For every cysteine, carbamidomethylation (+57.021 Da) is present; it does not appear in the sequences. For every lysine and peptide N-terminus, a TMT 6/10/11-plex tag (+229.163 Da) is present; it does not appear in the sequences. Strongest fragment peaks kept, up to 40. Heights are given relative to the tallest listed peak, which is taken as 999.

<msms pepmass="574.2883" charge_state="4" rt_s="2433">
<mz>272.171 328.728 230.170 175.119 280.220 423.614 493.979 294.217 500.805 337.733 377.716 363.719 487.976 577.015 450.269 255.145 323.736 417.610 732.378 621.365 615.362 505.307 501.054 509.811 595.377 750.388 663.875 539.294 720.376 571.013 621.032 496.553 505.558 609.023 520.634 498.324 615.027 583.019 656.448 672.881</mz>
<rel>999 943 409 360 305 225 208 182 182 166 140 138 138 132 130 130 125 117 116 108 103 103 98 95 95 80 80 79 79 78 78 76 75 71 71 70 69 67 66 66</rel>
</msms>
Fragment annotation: 175.119 (y1); 230.170 (intact tag); 255.145 (y2-NH3); 272.171 (y2); 294.217 (b1(2+)); 328.728 (b2-H3PO4(2+)); 377.716 (b2(2+)); 539.294 (y5-H3PO4); 656.448 (b2-H3PO4); 750.388 (y7-H3PO4)
Proposed peptide: KS(ph)PAKS(ph)PNPST(ph)PR (confidence 15%); or KS(ph)PAKS(ph)PNPS(ph)TPR (confidence 10%)
The doubt is over which residue is modified.

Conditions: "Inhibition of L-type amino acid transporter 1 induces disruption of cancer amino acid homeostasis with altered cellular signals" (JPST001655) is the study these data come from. The sample analysed here came from Homo sapiens. Experimental condition: material: biliary tract cancer cells; strain: KKU-100; time: 30 min; extract: Fe(III)-IMAC phosphopeptide enrichment. For digestion, trypsin was used. Spectra from Q Exactive.